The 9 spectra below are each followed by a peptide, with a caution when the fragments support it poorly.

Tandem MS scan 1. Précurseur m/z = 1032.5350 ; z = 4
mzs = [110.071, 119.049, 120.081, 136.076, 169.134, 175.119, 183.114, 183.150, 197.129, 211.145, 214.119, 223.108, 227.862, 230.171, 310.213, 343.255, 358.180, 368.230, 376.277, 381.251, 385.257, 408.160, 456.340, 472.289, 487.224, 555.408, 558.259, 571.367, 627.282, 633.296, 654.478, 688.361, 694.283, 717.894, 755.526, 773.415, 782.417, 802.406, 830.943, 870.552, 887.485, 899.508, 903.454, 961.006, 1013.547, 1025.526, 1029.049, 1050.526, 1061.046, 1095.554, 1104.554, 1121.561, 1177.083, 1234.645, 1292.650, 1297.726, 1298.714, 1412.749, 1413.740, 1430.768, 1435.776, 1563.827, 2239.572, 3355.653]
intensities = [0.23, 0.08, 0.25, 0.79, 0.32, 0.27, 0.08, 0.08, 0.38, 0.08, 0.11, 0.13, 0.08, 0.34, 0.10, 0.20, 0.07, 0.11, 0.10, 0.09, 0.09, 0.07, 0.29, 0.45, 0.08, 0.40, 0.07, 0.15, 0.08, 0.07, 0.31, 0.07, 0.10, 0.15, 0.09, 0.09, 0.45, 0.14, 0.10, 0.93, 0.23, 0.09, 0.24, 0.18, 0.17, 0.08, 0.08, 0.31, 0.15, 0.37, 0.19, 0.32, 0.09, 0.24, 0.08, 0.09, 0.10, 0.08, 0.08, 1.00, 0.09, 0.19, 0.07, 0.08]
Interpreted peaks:
| m/z | ion |
|---|---|
| 110.071 | Imm-H |
| 120.081 | Imm-F |
| 136.076 | Imm-Y |
| 169.134 | internal PV-CO |
| 175.119 | y1 |
| 183.150 | internal PI-CO |
| 197.129 | internal PV |
| 211.145 | internal PI |
| 214.119 | internal VN |
| 230.171 | tag ion |
| 310.213 | internal IPV |
| 343.255 | b1 |
| 358.180 | internal PIM(+15.99) |
| 368.230 | y3-NH3 |
| 381.251 | internal PVIA |
| 385.257 | y3 |
| 456.340 | b2 |
| 472.289 | y4 |
| 487.224 | internal Q(+0.98)PIM(+15.99) |
| 555.408 | b3 |
| 558.259 | internal PIM(+15.99)EA |
| 654.478 | b4 |
| 688.361 | y6 |
| 694.283 | internal PNTDHQ(+0.98) |
| 717.894 | b11^2 |
| 755.526 | b5 |
| 773.415 | b12-H2O^2 |
| 782.417 | b12^2 |
| 802.406 | y7 |
| 830.943 | b13^2 |
| 870.552 | b6 |
| 887.485 | b14^2 |
| 903.454 | y8 |
| 961.006 | b15^2 |
| 1025.526 | b16^2 |
| 1050.526 | y9 |
| 1061.046 | b17^2 |
| 1095.554 | b18-H2O^2 |
| 1104.554 | b18^2 |
| 1121.561 | y10 |
| 1177.083 | b19-H2O^2 |
| 1234.645 | y11 |
| 1292.650 | b21^2 |
| 1297.726 | b10 |
| 1412.749 | y13-H2O |
| 1413.740 | y13-NH3 |
| 1430.768 | y13 |
| 1563.827 | b12 |
Proposed sequence: (+229.16)-LLVVTDPNTDHQ(+0.98)PIM(+15.99)EASYVNIPVIAFTNTDSPLR (prob. 80%) / (+229.16)-LLVVTDPN(+0.98)TDHQPIM(+15.99)EASYVNIPVIAFTNTDSPLR (prob. 15%)
Too few site-determining ions to place the modification firmly.

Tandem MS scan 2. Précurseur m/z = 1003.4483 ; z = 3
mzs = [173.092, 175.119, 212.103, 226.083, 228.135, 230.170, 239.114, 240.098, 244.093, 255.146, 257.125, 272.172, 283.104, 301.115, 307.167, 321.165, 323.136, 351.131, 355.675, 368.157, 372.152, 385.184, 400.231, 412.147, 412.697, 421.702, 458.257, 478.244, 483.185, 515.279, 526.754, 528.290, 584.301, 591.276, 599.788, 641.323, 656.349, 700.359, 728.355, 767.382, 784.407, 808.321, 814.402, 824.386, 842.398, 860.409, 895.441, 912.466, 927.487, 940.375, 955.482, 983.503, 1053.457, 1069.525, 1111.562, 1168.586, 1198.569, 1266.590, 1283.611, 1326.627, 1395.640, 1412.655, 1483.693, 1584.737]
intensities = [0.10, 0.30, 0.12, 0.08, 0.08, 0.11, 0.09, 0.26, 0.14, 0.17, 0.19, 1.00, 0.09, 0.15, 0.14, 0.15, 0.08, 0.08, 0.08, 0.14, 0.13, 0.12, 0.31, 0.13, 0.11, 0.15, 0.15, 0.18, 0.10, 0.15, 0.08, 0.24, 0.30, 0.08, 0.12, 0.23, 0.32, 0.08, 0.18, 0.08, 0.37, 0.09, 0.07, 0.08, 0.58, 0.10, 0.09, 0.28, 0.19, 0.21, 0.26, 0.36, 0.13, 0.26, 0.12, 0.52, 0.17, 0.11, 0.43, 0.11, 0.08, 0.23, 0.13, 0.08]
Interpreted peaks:
| m/z | ion |
|---|---|
| 173.092 | internal TA |
| 175.119 | y1 |
| 226.083 | internal NE-H2O |
| 228.135 | internal NL |
| 230.170 | tag ion |
| 244.093 | internal NE |
| 255.146 | y2-NH3 |
| 257.125 | internal QQ |
| 272.172 | y2 |
| 301.115 | internal DGQ |
| 372.152 | internal NEQ |
| 385.184 | internal QQQ |
| 400.231 | y3 |
| 458.257 | b4 |
| 515.279 | b5 |
| 528.290 | y4 |
| 584.301 | b6-H3PO4 |
| 641.323 | b7-H3PO4 |
| 656.349 | y5 |
| 728.355 | b8-H3PO4 |
| 767.382 | y6-NH3 |
| 784.407 | y6 |
| 808.321 | b8-H2O |
| 842.398 | b9-H3PO4 |
| 895.441 | y7-NH3 |
| 912.466 | y7 |
| 940.375 | b9 |
| 955.482 | b10-H3PO4 |
| 983.503 | y8 |
| 1053.457 | b10 |
| 1069.525 | b11-H3PO4 |
| 1111.562 | y9 |
| 1168.586 | y10 |
| 1198.569 | b12-H3PO4 |
| 1266.590 | y11-NH3 |
| 1283.611 | y11 |
| 1326.627 | b13-H3PO4 |
| 1412.655 | y12 |
| 1483.693 | y13 |
| 1584.737 | y14 |
Proposed sequence: (+229.16)-GGGGGS(+79.97)GSNLNEQTAEDGQAQQQQQPR (prob. 95%)
Mods: a TMT 6/10/11-plex tag on the N-terminus and phosphorylation on S6; Elemental formula: C112[13C]4H188N40[15N]O51P; Residues the ladder does not order: G1-G4, S6-N9, N11-Q13

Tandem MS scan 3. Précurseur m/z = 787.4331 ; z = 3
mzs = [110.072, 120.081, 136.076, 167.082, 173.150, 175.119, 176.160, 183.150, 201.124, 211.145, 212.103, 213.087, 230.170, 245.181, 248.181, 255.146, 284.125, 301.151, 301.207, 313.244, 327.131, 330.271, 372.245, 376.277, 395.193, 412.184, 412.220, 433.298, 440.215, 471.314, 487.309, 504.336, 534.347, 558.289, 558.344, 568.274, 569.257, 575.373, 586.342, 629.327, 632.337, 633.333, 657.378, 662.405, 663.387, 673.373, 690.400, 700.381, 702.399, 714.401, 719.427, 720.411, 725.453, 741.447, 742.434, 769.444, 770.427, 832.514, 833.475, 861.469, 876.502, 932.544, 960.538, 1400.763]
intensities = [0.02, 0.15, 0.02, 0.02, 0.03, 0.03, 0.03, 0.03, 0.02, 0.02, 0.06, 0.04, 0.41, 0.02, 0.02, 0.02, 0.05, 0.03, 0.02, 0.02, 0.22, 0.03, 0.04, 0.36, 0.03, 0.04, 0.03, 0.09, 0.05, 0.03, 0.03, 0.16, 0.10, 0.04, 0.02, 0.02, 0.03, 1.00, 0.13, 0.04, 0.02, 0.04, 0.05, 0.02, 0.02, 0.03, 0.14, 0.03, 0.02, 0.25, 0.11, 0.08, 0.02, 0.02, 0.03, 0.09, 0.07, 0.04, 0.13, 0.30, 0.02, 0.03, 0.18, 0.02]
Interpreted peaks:
| m/z | ion |
|---|---|
| 120.081 | Imm-F |
| 230.170 | tag ion |
| 301.207 | b1 |
| 327.131 | internal PND |
| 372.245 | b2 |
| 376.277 | y1 |
| 433.298 | y2 |
| 440.215 | internal PNDL |
| 471.314 | b3 |
| 534.347 | y3 |
| 558.344 | a4 |
| 569.257 | internal PNDLQ(+0.98) |
| 586.342 | b4 |
| 657.378 | b5 |
| 662.405 | y4 |
| 702.399 | y5-NH3 |
| 714.401 | b6 |
| 719.427 | y5 |
| 832.514 | y6 |
| 833.475 | a7 |
| 861.469 | b7 |
| 932.544 | a8 |
| 960.538 | b8 |
| 1400.763 | y11 |
Proposed sequence: (+229.16)-AAVDAGFVPNDLQ(+0.98)IGQTGK(+229.16) (prob. 70%) / (+229.16)-AAVDAGFVPN(+0.98)DLQIGQTGK(+229.16) (prob. 25%)
Too few site-determining ions to place the modification firmly.

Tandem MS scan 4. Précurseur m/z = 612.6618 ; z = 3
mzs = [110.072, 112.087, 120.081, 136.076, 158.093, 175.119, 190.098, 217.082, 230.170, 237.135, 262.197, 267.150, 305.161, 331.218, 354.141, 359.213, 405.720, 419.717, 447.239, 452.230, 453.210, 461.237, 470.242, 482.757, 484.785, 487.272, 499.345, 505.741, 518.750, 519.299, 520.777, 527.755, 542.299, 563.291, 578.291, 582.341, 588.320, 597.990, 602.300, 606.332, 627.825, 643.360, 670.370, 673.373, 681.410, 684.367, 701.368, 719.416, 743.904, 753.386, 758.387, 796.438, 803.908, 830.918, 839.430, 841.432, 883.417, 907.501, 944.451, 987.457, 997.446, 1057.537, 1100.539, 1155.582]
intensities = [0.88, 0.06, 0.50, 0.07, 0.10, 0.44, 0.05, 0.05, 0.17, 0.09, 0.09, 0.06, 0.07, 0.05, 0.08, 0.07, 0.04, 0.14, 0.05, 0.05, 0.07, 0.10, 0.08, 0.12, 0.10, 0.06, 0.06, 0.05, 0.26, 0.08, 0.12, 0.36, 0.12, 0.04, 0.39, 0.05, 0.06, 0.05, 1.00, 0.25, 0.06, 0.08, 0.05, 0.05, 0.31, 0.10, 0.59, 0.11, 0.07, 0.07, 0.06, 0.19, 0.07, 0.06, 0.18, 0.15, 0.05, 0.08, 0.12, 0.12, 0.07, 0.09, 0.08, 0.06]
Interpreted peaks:
| m/z | ion |
|---|---|
| 112.087 | Imm-R-NH3 |
| 120.081 | Imm-F |
| 158.093 | y1-NH3 |
| 175.119 | y1 |
| 230.170 | tag ion |
| 305.161 | y2-NH3 |
| 331.218 | b1 |
| 452.230 | y3-NH3 |
| 519.299 | b3 |
| 582.341 | y4 |
| 588.320 | b4-H2O |
| 606.332 | b4 |
| 681.410 | y5 |
| 719.416 | b5 |
| 753.386 | y13^2 |
| 796.438 | y6 |
| 987.457 | y8-NH3 |
| 1100.539 | y9-NH3 |
| 1155.582 | b9 |
Proposed sequence: (+229.16)-TSTSIIADDVLFFR with a sodium ion in place of a proton (+21.982 Da) (unlocalised) (prob. 90%)

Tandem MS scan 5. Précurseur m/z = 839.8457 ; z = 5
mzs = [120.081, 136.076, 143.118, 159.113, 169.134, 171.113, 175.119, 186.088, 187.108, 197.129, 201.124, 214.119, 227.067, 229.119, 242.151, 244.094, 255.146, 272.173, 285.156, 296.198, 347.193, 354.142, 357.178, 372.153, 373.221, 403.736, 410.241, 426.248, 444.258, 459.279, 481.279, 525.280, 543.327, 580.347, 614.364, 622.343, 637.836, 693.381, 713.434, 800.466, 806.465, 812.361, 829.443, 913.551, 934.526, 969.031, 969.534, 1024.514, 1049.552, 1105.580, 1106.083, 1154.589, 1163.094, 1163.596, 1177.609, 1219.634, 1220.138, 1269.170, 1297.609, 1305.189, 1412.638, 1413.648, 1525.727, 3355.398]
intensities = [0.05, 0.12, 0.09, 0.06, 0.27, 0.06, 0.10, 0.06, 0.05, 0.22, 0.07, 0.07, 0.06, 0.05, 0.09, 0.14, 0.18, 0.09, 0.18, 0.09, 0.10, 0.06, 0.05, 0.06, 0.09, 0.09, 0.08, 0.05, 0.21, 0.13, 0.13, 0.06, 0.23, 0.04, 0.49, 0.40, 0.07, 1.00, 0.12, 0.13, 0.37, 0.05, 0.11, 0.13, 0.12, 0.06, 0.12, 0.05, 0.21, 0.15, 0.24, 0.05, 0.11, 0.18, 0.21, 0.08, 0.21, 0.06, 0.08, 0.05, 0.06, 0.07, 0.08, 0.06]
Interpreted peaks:
| m/z | ion |
|---|---|
| 136.076 | Imm-Y |
| 143.118 | internal AV-CO |
| 159.113 | internal SV-CO |
| 169.134 | internal PV-CO |
| 171.113 | internal AV |
| 175.119 | y1 |
| 186.088 | internal NA |
| 187.108 | internal SV |
| 197.129 | internal PV |
| 201.124 | internal IS |
| 214.119 | y4-NH3^2 |
| 229.119 | internal ID |
| 242.151 | internal LQ |
| 244.094 | internal QD |
| 255.146 | y2-NH3 |
| 272.173 | y2 |
| 285.156 | internal VNA |
| 296.198 | internal PVV |
| 357.178 | internal LQD |
| 372.153 | internal QDQ |
| 373.221 | y3 |
| 410.241 | internal PVVN |
| 426.248 | y4-H2O |
| 444.258 | y4 |
| 459.279 | b3 |
| 481.279 | internal PVVNA |
| 543.327 | y5 |
| 580.347 | internal PVVNAV |
| 614.364 | y6 |
| 622.343 | b4 |
| 693.381 | b5 |
| 713.434 | y7 |
| 800.466 | y8 |
| 806.465 | b6 |
| 913.551 | y9 |
| 934.526 | b7 |
| 969.031 | y17^2 |
| 969.534 | y17^2 13C |
| 1049.552 | b8 |
| 1105.580 | y20^2 |
| 1106.083 | y20^2 13C |
| 1154.589 | y21-NH3^2 |
| 1163.094 | y21^2 |
| 1163.596 | y21^2 13C |
| 1177.609 | b9 |
| 1219.634 | y22^2 |
| 1220.138 | y22^2 13C |
| 1269.170 | y23^2 |
Proposed sequence: (+229.16)-ASAYALQDQPVVNAVIDGTDIVYRDYVDISVAVATPR with an M+1 precursor (prob. 99%)
Mods: a TMT 6/10/11-plex tag on the N-terminus; Elemental formula: C184[13C]4H298N47[15N]O60; Residues the ladder does not order: A1-A3, P10-A14, G18-D20, I21-D28

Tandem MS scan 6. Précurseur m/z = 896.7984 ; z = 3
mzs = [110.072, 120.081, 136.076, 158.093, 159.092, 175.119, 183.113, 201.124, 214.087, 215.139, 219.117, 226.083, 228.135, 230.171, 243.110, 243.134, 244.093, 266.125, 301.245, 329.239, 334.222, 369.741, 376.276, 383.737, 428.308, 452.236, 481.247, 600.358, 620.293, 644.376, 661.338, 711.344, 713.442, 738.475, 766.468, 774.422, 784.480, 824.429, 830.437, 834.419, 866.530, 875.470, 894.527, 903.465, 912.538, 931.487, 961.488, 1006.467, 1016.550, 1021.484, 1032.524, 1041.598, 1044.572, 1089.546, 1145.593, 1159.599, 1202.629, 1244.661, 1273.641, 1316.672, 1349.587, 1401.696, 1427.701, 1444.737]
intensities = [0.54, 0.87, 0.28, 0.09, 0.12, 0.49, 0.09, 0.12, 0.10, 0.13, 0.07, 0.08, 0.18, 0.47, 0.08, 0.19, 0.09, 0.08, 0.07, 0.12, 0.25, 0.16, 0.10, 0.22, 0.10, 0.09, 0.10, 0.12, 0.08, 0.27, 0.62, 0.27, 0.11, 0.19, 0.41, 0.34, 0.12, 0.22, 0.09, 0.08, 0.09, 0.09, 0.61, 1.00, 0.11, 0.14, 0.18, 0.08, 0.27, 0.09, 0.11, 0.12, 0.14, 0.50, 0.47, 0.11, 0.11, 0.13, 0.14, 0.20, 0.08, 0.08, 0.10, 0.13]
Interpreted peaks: no assignments
Proposed sequence: unknown

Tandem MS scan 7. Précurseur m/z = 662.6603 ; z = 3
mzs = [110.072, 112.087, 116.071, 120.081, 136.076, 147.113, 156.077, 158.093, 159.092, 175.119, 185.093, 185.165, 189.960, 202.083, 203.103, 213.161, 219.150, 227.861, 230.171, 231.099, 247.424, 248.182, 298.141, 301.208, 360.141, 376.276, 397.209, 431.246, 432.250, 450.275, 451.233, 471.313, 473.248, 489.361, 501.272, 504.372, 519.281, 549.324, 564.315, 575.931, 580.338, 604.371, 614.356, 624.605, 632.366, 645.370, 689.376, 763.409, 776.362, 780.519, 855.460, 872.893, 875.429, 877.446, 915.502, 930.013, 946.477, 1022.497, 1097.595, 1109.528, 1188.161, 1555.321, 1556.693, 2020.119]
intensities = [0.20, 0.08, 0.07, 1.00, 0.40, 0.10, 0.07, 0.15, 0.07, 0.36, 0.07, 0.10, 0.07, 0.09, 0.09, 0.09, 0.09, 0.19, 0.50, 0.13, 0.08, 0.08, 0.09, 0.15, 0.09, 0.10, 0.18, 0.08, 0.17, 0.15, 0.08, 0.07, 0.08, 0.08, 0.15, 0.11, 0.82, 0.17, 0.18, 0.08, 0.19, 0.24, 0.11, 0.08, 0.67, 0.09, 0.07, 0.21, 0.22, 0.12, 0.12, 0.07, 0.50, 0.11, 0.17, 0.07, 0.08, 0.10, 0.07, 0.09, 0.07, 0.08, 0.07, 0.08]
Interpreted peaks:
| m/z | ion |
|---|---|
| 112.087 | Imm-R-NH3 |
| 120.081 | Imm-F |
| 158.093 | y1-NH3 |
| 175.119 | y1 |
| 202.083 | internal NS |
| 230.171 | tag ion |
| 301.208 | b1 |
| 432.250 | b2 |
| 451.233 | y3 |
| 501.272 | b3-H2O |
| 519.281 | b3 |
| 564.315 | y4 |
| 604.371 | a4 |
| 614.356 | b4-H2O |
| 632.366 | b4 |
| 763.409 | b5 |
| 776.362 | y6 |
| 875.429 | y7 |
| 877.446 | b6 |
| 946.477 | b7-H2O |
| 1022.497 | y8 |
| 1109.528 | y9 |
Proposed sequence: (+229.16)-AMSIMNSFVN(-17.03)DIFER (prob. 75%) / none of these (prob. 25%)

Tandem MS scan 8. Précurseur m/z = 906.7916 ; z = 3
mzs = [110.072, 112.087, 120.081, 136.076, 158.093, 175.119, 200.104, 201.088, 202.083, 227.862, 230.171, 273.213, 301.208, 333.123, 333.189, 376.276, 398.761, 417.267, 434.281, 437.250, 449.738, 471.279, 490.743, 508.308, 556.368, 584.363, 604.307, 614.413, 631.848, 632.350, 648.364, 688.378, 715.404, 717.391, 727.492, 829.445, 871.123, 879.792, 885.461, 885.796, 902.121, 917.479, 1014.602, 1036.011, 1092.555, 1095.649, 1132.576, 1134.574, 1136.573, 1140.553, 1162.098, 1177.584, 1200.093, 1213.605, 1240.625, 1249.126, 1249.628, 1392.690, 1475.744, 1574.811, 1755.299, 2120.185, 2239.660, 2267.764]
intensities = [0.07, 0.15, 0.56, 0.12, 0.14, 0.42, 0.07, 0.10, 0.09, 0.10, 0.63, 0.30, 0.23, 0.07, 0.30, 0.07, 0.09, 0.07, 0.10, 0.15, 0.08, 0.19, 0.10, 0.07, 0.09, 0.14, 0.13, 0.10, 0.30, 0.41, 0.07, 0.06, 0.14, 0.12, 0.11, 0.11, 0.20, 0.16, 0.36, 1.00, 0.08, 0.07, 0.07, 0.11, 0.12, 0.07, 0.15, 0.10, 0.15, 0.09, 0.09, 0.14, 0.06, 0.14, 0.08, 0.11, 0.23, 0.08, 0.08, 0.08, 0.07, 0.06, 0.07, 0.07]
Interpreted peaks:
| m/z | ion |
|---|---|
| 112.087 | Imm-R-NH3 |
| 120.081 | Imm-F |
| 158.093 | y1-NH3 |
| 175.119 | y1 |
| 230.171 | tag ion |
| 273.213 | a1 |
| 301.208 | b1 |
| 333.123 | internal MNS |
| 333.189 | y3 |
| 437.250 | y8^2 |
| 471.279 | b3-CH4SO |
| 584.363 | b4-CH4SO |
| 604.307 | y6 |
| 631.848 | y11^2 |
| 632.350 | y11^2 13C |
| 648.364 | b4 |
| 715.404 | b5-CH4SO |
| 717.391 | y7 |
| 829.445 | b6-CH4SO |
| 1132.576 | y10-NH3 |
Proposed sequence: (+229.16)-AM(+15.99)SIMNSFVNDIFERIAAEASR with an M+1 precursor (prob. 80%) / (+229.16)-AMSIM(+15.99)NSFVNDIFERIAAEASR with an M+1 precursor (prob. 10%) / none of these (prob. 10%)
Too few site-determining ions to place the modification firmly.

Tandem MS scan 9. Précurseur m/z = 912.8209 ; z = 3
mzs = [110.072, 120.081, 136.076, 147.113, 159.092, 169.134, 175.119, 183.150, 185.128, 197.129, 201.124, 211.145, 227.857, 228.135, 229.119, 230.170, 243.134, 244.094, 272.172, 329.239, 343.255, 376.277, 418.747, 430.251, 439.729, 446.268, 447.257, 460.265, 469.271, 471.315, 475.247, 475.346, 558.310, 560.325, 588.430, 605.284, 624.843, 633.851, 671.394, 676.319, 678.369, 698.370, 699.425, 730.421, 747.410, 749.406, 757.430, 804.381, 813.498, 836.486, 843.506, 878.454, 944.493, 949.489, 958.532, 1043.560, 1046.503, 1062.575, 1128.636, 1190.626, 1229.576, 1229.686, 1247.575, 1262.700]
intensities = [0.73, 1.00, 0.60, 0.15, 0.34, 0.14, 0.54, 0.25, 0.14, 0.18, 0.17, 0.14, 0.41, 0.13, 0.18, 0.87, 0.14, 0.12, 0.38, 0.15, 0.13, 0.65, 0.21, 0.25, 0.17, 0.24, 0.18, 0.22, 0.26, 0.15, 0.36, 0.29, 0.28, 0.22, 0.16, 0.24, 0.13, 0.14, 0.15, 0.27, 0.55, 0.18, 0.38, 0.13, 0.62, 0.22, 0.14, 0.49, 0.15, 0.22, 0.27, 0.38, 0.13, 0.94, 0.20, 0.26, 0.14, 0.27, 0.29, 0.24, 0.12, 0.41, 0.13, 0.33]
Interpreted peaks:
| m/z | ion |
|---|---|
| 120.081 | Imm-F |
| 228.135 | internal GGI |
| 230.170 | tag ion |
| 376.277 | y1 |
| 475.346 | y2 |
| 588.430 | y3 |
| 747.410 | b5 |
| 878.454 | b6 |
| 949.489 | b7 |
| 1043.560 | y8 |
| 1062.575 | b8 |
| 1190.626 | y9 |
Proposed sequence: (+229.16)-STLTDMAIASGGIVFGD(-18.01)DADLVK(+229.16) (prob. 15%) / (+229.16)-STLTDMAIASGGIVFGDD(-18.01)ADLVK(+229.16) (prob. 15%) / (+229.16)-STLTDMAIASGGIVFGDDAD(-18.01)LVK(+229.16) (prob. 10%) / none of these (prob. 60%)
Too few site-determining ions to place the modification firmly.

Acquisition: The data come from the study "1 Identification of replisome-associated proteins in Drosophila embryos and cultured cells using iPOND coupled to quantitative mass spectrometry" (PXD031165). organism=Drosophila melanogaster. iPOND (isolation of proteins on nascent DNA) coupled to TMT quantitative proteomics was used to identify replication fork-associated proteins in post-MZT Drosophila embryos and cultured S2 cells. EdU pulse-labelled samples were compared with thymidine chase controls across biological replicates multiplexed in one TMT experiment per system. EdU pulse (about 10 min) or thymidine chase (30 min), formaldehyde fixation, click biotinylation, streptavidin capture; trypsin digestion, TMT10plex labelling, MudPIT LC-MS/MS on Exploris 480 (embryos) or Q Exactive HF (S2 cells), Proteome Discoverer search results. The sample: extract: iPOND streptavidin pull-down of EdU-labelled nascent chromatin; multiplexed conditions: EdU pulse and thymidine chase replicates. Proteolysis was carried out with trypsin. Note that fragmentation was by HCD.